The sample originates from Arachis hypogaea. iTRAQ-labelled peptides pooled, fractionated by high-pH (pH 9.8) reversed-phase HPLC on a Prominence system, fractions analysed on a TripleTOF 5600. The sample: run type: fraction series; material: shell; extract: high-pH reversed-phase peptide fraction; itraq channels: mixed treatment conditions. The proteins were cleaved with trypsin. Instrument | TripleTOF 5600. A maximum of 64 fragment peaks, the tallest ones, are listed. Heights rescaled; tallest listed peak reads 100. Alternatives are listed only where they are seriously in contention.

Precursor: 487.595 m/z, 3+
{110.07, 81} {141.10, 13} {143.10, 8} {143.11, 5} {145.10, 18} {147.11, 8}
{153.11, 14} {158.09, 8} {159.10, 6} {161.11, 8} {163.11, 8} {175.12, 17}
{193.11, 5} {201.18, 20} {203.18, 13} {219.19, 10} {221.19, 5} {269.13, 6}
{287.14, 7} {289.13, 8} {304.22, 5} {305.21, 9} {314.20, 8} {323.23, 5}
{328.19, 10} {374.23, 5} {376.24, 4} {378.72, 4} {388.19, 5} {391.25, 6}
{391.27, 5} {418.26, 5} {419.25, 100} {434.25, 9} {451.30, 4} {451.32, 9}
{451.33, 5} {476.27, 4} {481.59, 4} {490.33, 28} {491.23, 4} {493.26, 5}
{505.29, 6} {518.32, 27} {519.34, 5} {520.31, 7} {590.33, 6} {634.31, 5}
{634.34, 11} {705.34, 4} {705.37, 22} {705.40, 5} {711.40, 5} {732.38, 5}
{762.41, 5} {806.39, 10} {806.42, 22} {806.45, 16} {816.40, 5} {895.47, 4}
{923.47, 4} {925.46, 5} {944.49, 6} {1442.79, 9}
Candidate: [iTRAQ8plex]-NVHTANTLMR
Confidence in the match: 0.99
Share of listed intensity explained: 51% | Taxon: Arachis hypogaea | Order not fixed by the main ion series: N6-M9
Peaks accounted for: H immonium (110.07), y1-NH3+ (158.09), y1+ (175.12), y2-NH3+ (289.13), whole tag (305.21), b3++ (328.19), b4++ (378.72), a1+ (391.27), b1+ (419.25), a2+ (490.33), b2+ (518.32), y5+ (634.34), y6+ (705.37), y7+ (806.42), y8-H2O+ (925.46)